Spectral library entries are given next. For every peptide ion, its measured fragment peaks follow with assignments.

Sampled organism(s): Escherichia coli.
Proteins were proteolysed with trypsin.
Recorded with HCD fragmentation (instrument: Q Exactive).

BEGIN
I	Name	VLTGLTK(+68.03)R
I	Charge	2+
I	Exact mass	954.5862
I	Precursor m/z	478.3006
                 m/e  RelativeIntensity %                  ion
             110.072                10.29
             120.081                10.88
             129.102                 6.71
             130.087                 4.14
             131.081                 3.83            int TG-CO
             133.086                14.69
             147.113                 4.91
             152.107                38.87
             157.134                 7.51
             159.077                 5.62               int TG
             169.134                 4.79
             171.113                 3.28               int GL
             173.129                 4.02
             175.119                16.82                 y(1)
             177.112                 4.06
             185.130                 2.89
             185.165                70.36                 a(2)
             213.160                28.56                 b(2)
             215.139                 5.83               int LT
             254.150                 2.19          int LTG-H2O
             272.160                 3.85              int LTG
             300.155                 3.71
             343.235                 4.30
             354.214                 5.97             y(2)-NH3
             371.238                 4.19                 y(2)
             419.761                 9.41           y(7)-H2O^2
             428.414                 3.52
             455.260                 5.00             y(3)-NH3
             469.294                 4.09           prec-H2O^2
             472.288                26.00                 y(3)
             543.313                 3.58
             585.372                11.89
             642.393                45.58                 y(5)
             699.414                 5.51
             725.423                 4.64
             743.442               100.00                 y(6)
             753.426                19.53
             771.417                 3.51
             838.510                 5.75             y(7)-H2O
             856.525                 9.34                 y(7)
END
Est. probability: 99%

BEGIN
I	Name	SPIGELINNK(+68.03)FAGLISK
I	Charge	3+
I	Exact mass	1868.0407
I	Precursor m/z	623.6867
                 m/e  RelativeIntensity %                  ion
             120.081                21.39               imm(F)
             129.102                 6.59             y(1)-H2O
             130.086                 3.44             y(1)-NH3
             147.113                 6.92                 y(1)
             152.107               100.00
             157.097                 8.73                 a(2)
             169.134                 3.04
             183.149                 4.20            int PI-CO
             185.092                 9.70                 b(2)
             211.144                 2.62               int PI
             216.134                 3.66             y(2)-H2O
             234.145                22.09                 y(2)
             242.150                 5.92              int AGL
             276.134                 5.88              int FAG
             298.176                 3.73                 b(3)
             300.155                 5.87              int IGE
             311.172                 3.56       int NK(+68.03)
             343.235                 2.94
             347.229                 9.97                 y(3)
             361.223                 5.92
             389.218                 6.96             int FAGL
             397.206                 3.61             int PIGE
             413.241                 2.52             int IGEL
             425.214                 2.50      int NNK(+68.03)
             466.229                 2.43             b(5)-H2O
             484.240                 8.56                 b(5)
             517.335                12.96                 y(5)
             567.811                 4.93              b(10)^2
             569.332                 4.33                 a(6)
             579.316                 4.01             b(6)-H2O
             588.372                24.06                 y(6)
             597.325                12.81                 b(6)
             710.408                 7.45                 b(7)
             735.440                28.30                 y(7)
             745.423                 2.76
             824.452                 2.44                 b(8)
             837.446                 3.97
             931.559                 3.12                 y(8)
             938.493                 6.33                 b(9)
             955.520                 9.31
END
Est. probability: 99%

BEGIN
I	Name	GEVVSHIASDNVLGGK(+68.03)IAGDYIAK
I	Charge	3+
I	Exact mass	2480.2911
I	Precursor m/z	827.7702
                 m/e  RelativeIntensity %                  ion
             110.072                 8.47               imm(H)
             120.081                 6.88
             129.102                 9.88             y(1)-H2O
             130.087                 6.17             y(1)-NH3
             136.076                27.22               imm(Y)
             147.113                11.84                 y(1)
             152.107               100.00
             169.098                10.16
             169.134                10.55
             175.119                 7.22
             218.150                12.15                 y(2)
             254.150                 7.59       int GK(+68.03)
             282.182                 8.34
             311.171                17.90      int GGK(+68.03)
             331.234                 6.43                 y(3)
             397.204                 7.51
             398.158                 5.96
             424.256                 4.99     int LGGK(+68.03)
             469.192                 6.14
             494.298                 8.13                 y(4)
             582.283                 5.16
             606.302                 7.79
             666.347                17.18                 y(6)
             704.391                 5.58
             722.384                10.49                 b(7)
             737.383                28.47                 y(7)
             793.423                 7.12                 b(8)
             850.470                16.55                 y(8)
             948.501                 5.09
             949.499                 7.06
             995.479                 5.55                b(10)
            1059.521                 7.94
            1062.588                 5.97
            1103.607                 6.93                y(10)
            1109.524                16.58                b(11)
            1160.633                20.24                y(11)
            1208.591                11.90                b(12)
            1273.719                 6.08                y(12)
            1321.673                 5.14                b(13)
            1452.748                10.00
END
Est. probability: 99%

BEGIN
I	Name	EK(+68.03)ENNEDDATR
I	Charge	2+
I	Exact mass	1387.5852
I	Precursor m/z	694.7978
                 m/e  RelativeIntensity %                  ion
             102.055                 5.50                 a(1)
             110.072                 6.44
             129.102                 4.16
             147.113                 2.88
             152.107               100.00
             158.093                 1.88             y(1)-NH3
             169.134                 1.64
             175.119                16.52                 y(1)
             225.123                 3.97
             276.167                 4.96                 y(2)
             280.165                 4.40
             284.161                 2.95
             298.176                 1.61                 a(2)
             308.160                40.21             b(2)-H2O
             309.168                 4.16
             319.162                 1.61
             326.171                 8.29                 b(2)
             347.204                11.54                 y(3)
             411.223                 2.17
             437.203                 6.19             b(3)-H2O
             455.217                 2.43                 b(3)
             462.231                11.82                 y(4)
             466.234                 1.91
             567.365                 1.58
             577.259                11.86                 y(5)
             676.333                 2.25
             677.314                 1.94
             686.345                 4.60
             686.836                 2.52
             688.292                 4.60             y(6)-H2O
             706.299                 9.94                 y(6)
             803.318                 2.57             y(7)-NH3
             820.344                11.10                 y(7)
             917.358                 7.46             y(8)-NH3
             934.385                19.19                 y(8)
            1028.390                 2.92
            1045.422                 6.16             y(9)-H2O
            1046.403                 8.63             y(9)-NH3
            1063.429                28.30                 y(9)
            1074.394                 1.77
END
Est. probability: 99%